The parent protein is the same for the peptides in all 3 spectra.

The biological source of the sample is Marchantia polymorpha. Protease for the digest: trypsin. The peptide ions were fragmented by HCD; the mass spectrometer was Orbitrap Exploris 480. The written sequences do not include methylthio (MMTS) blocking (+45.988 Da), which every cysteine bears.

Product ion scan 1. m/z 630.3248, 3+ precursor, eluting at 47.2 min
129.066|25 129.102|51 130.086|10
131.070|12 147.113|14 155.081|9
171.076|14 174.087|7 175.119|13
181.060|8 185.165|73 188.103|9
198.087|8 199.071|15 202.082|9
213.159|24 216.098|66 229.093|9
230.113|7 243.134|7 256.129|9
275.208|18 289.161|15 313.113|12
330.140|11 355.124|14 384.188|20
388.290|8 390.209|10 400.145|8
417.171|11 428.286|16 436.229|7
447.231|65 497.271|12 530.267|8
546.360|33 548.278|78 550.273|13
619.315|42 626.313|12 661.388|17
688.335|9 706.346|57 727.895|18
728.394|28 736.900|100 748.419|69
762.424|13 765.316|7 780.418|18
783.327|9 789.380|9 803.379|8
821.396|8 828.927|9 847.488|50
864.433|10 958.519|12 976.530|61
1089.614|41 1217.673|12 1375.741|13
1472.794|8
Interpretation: TNNSPGTQLEVSDGTLKK
Estimated confidence: 99%
Next best: n/a
Peaks accounted for: y1-H2O at 129.102, y1-NH3 at 130.086, y1 at 147.113, int. PG at 155.081, int. NS-CO at 174.087, a2 at 188.103, b2-H2O at 198.087, b2-NH3 at 199.071, int. NS at 202.082, b2 at 216.098, int. NN at 229.093, int. TQ at 230.113, int. LE at 243.134, int. PGT at 256.129, y2 at 275.208, b3-NH3 at 313.113, b3 at 330.140, int. PGTQ at 384.188, y3 at 388.290, b4-NH3 at 400.145, b4 at 417.171, int. PGTQL at 497.271, y5 at 546.360, int. PGTQLE at 626.313, y6 at 661.388, y14-H2O^2 at 727.895, y14-NH3^2 at 728.394, y14^2 at 736.900, y7 at 748.419, y15^2 at 780.418, b8-NH3 at 783.327, y16-NH3^2 at 828.927, y8 at 847.488, y9-H2O at 958.519, y9 at 976.530, y10 at 1089.614, y11 at 1217.673, y13 at 1375.741, y14 at 1472.794

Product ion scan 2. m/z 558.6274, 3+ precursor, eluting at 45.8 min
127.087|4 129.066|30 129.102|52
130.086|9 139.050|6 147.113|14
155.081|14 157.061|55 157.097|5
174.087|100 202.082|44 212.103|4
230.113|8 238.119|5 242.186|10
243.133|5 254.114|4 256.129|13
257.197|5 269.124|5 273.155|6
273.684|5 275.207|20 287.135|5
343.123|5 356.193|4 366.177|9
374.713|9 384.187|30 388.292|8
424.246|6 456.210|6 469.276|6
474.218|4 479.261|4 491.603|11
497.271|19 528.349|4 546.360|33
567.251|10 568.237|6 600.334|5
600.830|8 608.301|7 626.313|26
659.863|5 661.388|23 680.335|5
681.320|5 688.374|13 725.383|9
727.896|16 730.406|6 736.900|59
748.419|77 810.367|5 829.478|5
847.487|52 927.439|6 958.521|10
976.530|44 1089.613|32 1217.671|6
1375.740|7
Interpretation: NSPGTQLEVSDGTLKK
Estimated confidence: 99%
Next best: n/a
Peaks accounted for: int. PG-CO at 127.087, y1-H2O at 129.102, y1-NH3 at 130.086, y1 at 147.113, int. PG at 155.081, a2 at 174.087, b2 at 202.082, int. TQ-H2O at 212.103, int. TQ at 230.113, int. PGT-H2O at 238.119, int. LK at 242.186, int. LE at 243.133, int. PGT at 256.129, y2-H2O at 257.197, int. GTQ-H2O at 269.124, y5^2 at 273.684, y2 at 275.207, int. GTQ at 287.135, y7^2 at 374.713, int. PGTQ at 384.187, y3 at 388.292, y8^2 at 424.246, y14^3 at 491.603, int. PGTQL at 497.271, y5-H2O at 528.349, y5 at 546.360, b6-H2O at 567.251, b6-NH3 at 568.237, y11-H2O^2 at 600.334, y11-NH3^2 at 600.830, int. PGTQLE at 626.313, y12^2 at 659.863, y6 at 661.388, b7-H2O at 680.335, b7-NH3 at 681.320, y13^2 at 688.374, y14-H2O^2 at 727.896, y7-H2O at 730.406, y14^2 at 736.900, y7 at 748.419, b8-NH3 at 810.367, y8-H2O at 829.478, y8 at 847.487, y9-H2O at 958.521, y9 at 976.530, y10 at 1089.613, y11 at 1217.671, y13 at 1375.740

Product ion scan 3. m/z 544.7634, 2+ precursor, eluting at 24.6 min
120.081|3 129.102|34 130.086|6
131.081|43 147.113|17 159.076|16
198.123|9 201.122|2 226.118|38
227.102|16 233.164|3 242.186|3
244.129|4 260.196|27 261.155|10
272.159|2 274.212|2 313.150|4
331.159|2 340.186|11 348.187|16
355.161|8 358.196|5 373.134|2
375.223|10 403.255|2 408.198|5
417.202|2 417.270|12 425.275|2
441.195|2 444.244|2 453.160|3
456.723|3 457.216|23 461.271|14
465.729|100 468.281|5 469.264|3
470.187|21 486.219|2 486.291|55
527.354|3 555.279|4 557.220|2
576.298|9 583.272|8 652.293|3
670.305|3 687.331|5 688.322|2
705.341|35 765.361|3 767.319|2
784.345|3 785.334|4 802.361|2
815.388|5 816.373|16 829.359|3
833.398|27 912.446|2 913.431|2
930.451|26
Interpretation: SAPQEDISNK
Estimated confidence: 99%
Next best: n/a
Peaks accounted for: y1-H2O at 129.102, y1-NH3 at 130.086, a2 at 131.081, y1 at 147.113, b2 at 159.076, int. PQ-CO at 198.123, int. IS at 201.122, int. PQ at 226.118, y2-NH3 at 244.129, y2 at 261.155, y3-NH3 at 331.159, y3 at 348.187, int. PQE at 355.161, int. QED at 373.134, y7-H2O^2 at 408.198, y7^2 at 417.202, y4-NH3 at 444.244, y8-H2O^2 at 456.723, y8-NH3^2 at 457.216, y4 at 461.271, y8^2 at 465.729, int. PQED at 470.187, int. QEDI at 486.219, y5 at 576.298, int. PQEDI at 583.272, int. PQEDIS at 670.305, y6-H2O at 687.331, y6 at 705.341, y7-H2O at 815.388, y7-NH3 at 816.373, y7 at 833.398, y8-H2O at 912.446, y8-NH3 at 913.431, y8 at 930.451

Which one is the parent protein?
Uncharacterized protein (AXG93_773s1860, A0A176WCI0).

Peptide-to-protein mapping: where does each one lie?
TNNSPGTQLEVSDGTLKK (86-103), NSPGTQLEVSDGTLKK (88-103), SAPQEDISNK (342-351).

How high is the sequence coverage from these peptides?
28 of its 400 residues (7%).